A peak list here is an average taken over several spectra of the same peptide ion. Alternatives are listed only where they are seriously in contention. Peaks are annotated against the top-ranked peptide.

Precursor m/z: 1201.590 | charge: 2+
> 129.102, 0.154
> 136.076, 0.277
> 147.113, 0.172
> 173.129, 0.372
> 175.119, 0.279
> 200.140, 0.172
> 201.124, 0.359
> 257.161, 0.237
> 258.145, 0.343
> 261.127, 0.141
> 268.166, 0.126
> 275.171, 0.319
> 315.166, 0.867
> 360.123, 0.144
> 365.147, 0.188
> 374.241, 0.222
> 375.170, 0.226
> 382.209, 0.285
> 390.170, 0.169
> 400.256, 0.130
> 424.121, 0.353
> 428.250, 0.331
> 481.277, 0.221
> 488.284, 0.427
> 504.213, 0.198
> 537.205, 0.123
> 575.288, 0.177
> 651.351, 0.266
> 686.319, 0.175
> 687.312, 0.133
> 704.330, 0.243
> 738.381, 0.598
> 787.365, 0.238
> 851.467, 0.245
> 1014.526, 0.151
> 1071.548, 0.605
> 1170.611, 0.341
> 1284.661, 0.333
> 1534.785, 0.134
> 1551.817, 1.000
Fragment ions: y1-H2O (129.102), imm. Y (136.076), y1 (147.113), a2 (173.129), b2 (201.124), y2-H2O (257.161), y2-NH3 (258.145), int LM(ox) (261.127), int PGL (268.166), y2 (275.171), b3 (315.166), int SYN (365.147), y3 (374.241), int NLM(ox) (375.170), int PGLN (382.209), int LM(ox)E (390.170), a4 (400.256), int M(ox)EM(ox) (424.121), b4 (428.250), int PGLNV (481.277), y4 (488.284), int NLM(ox)E (504.213), int LM(ox)EM(ox) (537.205), b5 (575.288), y5 (651.351), b6-H2O (686.319), b6-H2O 13C (687.312), b6 (704.330), y6 (738.381), b7-CH4SO (787.365), y7 (851.467), y8 (1014.526), y9 (1071.548), y10 (1170.611), y11 (1284.661), y14-NH3 (1534.785), y14 (1551.817)
Putative peptide: SINLM(ox)EM(ox)PGLNVGYLSYNVQK 0.99
Mods: oxidation on M5 and oxidation on M7
Chemical formula: C105H168N26O34S2
Monoisotopic mass: 2401.1658 Da
Backbone bonds with an ion: 17 of 20
Source protein: Dipeptide-binding protein (dppA, P23847)
Protein positions: 281-301
Organism: Escherichia coli
Order taken from the database: S1-I2, P8-L10

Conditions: The sample comes from Escherichia coli. How were the ions fragmented? By HCD.